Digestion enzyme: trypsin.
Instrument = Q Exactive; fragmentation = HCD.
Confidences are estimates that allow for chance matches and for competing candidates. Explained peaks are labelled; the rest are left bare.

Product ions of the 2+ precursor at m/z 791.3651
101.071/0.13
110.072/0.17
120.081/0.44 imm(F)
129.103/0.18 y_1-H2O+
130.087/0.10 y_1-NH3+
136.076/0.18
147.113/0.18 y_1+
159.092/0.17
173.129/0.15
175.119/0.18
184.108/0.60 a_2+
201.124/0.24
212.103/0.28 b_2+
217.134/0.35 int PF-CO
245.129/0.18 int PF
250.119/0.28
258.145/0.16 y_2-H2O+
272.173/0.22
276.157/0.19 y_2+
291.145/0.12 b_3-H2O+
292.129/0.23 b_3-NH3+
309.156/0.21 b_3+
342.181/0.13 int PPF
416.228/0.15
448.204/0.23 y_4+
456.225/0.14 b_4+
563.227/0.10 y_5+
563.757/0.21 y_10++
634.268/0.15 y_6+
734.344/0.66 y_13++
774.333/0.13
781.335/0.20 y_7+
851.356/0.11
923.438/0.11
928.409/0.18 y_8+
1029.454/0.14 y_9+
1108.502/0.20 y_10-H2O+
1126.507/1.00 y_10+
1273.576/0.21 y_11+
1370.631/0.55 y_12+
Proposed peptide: NPPFPTFFADGDEK
Conf.: firm
Bond coverage: 12 of 13; Precursor neutral mass: 1580.716 Da